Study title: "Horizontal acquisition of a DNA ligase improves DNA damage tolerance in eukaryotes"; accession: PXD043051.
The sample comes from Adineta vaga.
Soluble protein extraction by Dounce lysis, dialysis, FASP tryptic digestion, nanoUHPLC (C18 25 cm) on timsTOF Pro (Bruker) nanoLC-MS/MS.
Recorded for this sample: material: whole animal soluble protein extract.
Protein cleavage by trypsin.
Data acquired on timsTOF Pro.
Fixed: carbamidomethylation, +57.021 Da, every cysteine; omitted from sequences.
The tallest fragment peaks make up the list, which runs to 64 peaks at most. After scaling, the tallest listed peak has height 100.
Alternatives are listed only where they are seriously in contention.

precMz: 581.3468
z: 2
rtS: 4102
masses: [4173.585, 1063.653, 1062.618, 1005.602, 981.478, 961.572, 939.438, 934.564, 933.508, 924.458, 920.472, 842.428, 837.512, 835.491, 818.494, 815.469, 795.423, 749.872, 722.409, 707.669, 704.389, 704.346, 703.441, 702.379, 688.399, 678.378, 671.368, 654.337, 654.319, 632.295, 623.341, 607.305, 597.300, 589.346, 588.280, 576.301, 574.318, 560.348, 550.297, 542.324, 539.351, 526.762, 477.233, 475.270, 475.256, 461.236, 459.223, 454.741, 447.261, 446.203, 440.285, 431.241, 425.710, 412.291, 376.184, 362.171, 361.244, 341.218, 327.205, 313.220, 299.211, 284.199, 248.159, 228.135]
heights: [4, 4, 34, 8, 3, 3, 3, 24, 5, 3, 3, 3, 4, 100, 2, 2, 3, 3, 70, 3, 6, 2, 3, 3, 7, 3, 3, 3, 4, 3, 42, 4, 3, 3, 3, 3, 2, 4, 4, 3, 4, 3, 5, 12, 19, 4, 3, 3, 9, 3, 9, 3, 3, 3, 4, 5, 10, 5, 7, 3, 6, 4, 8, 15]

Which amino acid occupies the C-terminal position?
Lysine, symbol K.

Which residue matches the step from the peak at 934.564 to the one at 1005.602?
The step is 71.038; alanine (A) has residue mass 71.037 and matches it.

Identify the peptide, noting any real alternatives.
VGAVIVFDITK, probability 99%

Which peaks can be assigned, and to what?
y7 at 835.491; y6 at 722.409; y5 at 623.341; y10 at 1062.618; y8 at 934.564; IVFD internal at 475.256; b3 at 228.135; y3 at 361.244; b5 at 440.285; y2 at 248.159; y9 at 1005.602; b4 at 327.205; y6-H2O at 704.389; VFD internal at 362.171; GAVI internal at 341.218; FDIT internal at 477.233; b6 at 539.351; FDI internal at 376.184; AVI internal at 284.199; a5 at 412.291

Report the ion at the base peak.
The annotation at m/z 835.491 is y7, which stands for the last 7 residues (IVFDITK), charge 1+.

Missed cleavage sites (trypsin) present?
No.